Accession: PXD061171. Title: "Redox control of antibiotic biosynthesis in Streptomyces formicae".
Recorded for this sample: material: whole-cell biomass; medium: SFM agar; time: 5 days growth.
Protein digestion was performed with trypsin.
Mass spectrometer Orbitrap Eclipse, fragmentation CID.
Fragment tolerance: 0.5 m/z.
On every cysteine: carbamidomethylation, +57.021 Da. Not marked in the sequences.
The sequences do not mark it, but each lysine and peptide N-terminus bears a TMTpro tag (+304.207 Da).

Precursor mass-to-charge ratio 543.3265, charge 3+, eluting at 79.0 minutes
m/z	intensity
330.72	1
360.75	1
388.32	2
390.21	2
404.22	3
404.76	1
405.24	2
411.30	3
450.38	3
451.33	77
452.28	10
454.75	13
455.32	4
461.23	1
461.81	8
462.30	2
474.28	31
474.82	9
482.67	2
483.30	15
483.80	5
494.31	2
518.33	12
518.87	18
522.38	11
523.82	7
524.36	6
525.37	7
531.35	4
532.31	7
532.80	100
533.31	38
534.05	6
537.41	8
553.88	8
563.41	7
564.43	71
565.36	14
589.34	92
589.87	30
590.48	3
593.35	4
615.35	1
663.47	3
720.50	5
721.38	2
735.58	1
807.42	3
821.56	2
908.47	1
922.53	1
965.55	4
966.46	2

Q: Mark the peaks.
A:
451.33 y1 +K
564.43 y2 +L
663.47 y3 +V
720.50 y4 +G
821.56 y5 +T
411.30 y5++
563.41 b3 +GSN
807.42 b5 +PF
404.22 b5++
908.47 b6 +T
454.75 b6++
965.55 b7 +G
483.30 b7++
532.80 b8++ +V
589.34 b9++ +L
474.28 b7-H2O++
452.28 y1 iso1
565.36 y2 iso1
721.38 y4 iso1
966.46 b7 iso1

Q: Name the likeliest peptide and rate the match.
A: GSNPFTGVLK, probability 99%

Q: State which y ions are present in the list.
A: y1, y2, y3, y4 and y5.